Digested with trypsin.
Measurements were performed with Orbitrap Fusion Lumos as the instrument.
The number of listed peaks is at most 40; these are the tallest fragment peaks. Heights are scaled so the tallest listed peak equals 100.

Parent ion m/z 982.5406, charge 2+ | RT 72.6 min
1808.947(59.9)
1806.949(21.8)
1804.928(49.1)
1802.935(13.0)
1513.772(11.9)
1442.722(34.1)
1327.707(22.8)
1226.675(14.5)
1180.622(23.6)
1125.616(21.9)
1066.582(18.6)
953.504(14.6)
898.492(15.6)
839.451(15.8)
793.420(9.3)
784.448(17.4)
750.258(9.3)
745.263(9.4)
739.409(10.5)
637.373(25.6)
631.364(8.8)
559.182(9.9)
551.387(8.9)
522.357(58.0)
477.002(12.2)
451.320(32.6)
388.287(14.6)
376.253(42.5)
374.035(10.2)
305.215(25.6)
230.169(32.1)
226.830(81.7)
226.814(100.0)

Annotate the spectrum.
- y1, 451.320
- y2, 522.357
- y4, 784.448
- y5, 898.492
- y8, 1125.616
- y9, 1226.675
- b1, 376.253
- b4, 637.373
- b6, 839.451
- b8, 953.504
- b9, 1066.582
- b10, 1180.622
- b11, 1327.707
- b12, 1442.722
- b13, 1513.772
- cleaved tag, 305.215

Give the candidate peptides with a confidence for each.
  [TMTpro]-AGGFTTGGLNFDAK[TMTpro] - 99%

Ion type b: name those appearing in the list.
b1, b4, b6, b8, b9, b10, b11, b12 and b13.

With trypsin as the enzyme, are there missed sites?
Zero missed sites.

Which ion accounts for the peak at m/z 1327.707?
The ion observed at m/z 1327.707 is b11. It represents the first 11 residues (AGGFTTGGLNF), charge 1+.

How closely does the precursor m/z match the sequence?
m/z (calc) = 982.5403; error = +0.3 ppm.